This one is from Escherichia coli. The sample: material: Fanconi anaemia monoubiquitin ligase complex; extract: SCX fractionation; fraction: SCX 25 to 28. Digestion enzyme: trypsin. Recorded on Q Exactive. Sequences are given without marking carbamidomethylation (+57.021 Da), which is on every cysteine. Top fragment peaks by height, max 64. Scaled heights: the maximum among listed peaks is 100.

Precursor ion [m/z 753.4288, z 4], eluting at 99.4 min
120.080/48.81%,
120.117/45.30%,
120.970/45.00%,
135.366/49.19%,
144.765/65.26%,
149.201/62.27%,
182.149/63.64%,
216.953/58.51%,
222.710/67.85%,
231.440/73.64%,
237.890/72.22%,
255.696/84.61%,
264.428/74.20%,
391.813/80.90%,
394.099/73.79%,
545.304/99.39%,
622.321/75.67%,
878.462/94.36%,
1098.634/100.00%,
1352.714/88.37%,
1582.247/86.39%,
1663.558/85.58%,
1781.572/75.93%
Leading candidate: KIADIISVIDGIAFQTNILALNAAVEAAR, about even
Measured neutral mass: 3009.686 Da
Peak assignments: imm F 120.080, y5 545.304, y17-NH3++ 878.462, y11 1098.634